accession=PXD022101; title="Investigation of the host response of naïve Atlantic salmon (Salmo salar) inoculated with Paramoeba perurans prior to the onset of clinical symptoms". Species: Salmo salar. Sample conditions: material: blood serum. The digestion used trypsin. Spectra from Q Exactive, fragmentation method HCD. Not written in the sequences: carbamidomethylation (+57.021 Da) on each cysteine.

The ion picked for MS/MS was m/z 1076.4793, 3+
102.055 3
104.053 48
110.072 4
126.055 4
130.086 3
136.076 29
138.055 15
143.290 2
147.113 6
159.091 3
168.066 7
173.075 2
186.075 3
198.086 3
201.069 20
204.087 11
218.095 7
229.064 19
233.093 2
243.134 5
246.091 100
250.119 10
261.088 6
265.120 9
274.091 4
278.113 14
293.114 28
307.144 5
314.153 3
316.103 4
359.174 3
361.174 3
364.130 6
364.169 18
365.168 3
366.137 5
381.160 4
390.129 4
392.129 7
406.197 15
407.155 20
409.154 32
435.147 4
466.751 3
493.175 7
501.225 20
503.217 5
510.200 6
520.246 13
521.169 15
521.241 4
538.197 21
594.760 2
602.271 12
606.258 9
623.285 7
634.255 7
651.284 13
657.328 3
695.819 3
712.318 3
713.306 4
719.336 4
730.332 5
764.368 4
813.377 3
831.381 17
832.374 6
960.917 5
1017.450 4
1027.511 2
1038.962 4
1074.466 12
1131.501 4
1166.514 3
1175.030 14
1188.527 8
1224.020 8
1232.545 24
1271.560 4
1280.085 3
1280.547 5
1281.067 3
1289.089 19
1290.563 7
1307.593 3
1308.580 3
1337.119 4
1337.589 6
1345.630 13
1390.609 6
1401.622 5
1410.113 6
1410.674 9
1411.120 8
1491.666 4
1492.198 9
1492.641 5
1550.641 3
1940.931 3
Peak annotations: y1 +K at 147.113, y2 +C at 307.144, y3 +G at 364.169, y4 +H at 501.225, y5 +T at 602.271, y6 +Q at 730.332, y7 +T at 831.381, y8 +W at 1017.450, y9 +G at 1074.466, y10 +N at 1188.527, y10^2 at 594.760, y12 +TT at 1390.609, y12^2 at 695.819, y13 +C at 1550.641, y17^2 at 960.917, y18^2 +R at 1038.962, y20^2 +NA at 1131.501, y21^2 +S at 1175.030, y22^2 +D at 1232.545, y23^2 +L at 1289.089, y24^2 +L at 1345.630, y26^2 +YE at 1491.666, b2 +MN at 246.091, b3 +Y at 409.154, b4 +E at 538.197, b5 +L at 651.284, b6 +L at 764.368, b11 at 1307.593, y1-NH3 at 130.086, y6-H2O at 712.318, y6-NH3 at 713.306, y7-H2O at 813.377, y11-H2O at 1271.560, y21-NH3^2 at 1166.514, y22-NH3^2 at 1224.020, y23-H2O^2 at 1280.085, y23-NH3^2 at 1280.547, y24-NH3^2 at 1337.119, y25-NH3^2 at 1401.622, b2-NH3 at 229.064, b3-NH3 at 392.129, b4-NH3 at 521.169, b5-NH3 at 634.255, b11-NH3 at 1290.563, a2 at 218.095, a3 at 381.160, a4 at 510.200, a5 at 623.285, internal-EL at 243.134, internal-NY-CO at 250.119, internal-YE-CO at 265.120, internal-NY at 278.113, internal-YE at 293.114, internal-YEL at 406.197, internal-NYE at 407.155, immonium E at 102.055, immonium M at 104.053, immonium H at 110.072, immonium Y at 136.076, immonium W at 159.091
Assignment: MNYELLDSNARPTATCTTNGWTQTHGCK (99%)
Mods: only the fixed ones | Molecular formula: C133H207N41O47S3 | Explained intensity: 76% | Bond coverage: 21 of 27 | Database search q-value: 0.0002 | Source protein: Complement factor H (LOC106595673, A0ABM3CBC1) | Position in protein: 424-451 | Precursor neutral mass: 3226.416 Da